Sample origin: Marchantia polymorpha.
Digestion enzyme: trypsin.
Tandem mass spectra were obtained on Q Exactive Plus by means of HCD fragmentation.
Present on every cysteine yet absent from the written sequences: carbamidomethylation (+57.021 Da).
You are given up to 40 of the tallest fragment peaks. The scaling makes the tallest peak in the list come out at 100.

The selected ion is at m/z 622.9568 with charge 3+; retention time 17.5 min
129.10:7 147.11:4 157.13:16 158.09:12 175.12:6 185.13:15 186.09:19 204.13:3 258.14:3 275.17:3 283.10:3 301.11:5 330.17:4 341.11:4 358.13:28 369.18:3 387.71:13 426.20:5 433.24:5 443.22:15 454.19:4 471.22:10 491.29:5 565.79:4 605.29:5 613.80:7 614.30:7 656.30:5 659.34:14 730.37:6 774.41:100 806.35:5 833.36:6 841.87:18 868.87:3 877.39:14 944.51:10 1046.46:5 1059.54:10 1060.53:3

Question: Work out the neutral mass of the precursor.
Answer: Neutral mass = 3 × (m/z − 1.00728) = 1865.849 Da.

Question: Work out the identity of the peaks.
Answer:
mz,ion
147.11,y1
275.17,y3
433.24,y5
659.34,y7
330.17,y7(2+)
730.37,y8
1046.46,y11
656.30,y13(2+)
806.35,y16(2+)
841.87,y17(2+)
877.39,y18(2+)
185.13,b2
129.10,y1-H2O
258.14,y3-NH3
471.22,y10-H2O(2+)
833.36,y17-NH3(2+)
868.87,y18-NH3(2+)
157.13,a2
283.10,internal-NGE-H2O
301.11,internal-NGE

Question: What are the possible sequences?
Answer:
- IAANGEHQSNDAPESAGAK - 0.99

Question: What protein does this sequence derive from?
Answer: Uncharacterized protein (Mp_3g21250, A0AAF6B364), residues 47 to 65; the same sequence is also encoded elsewhere (other genes: 1).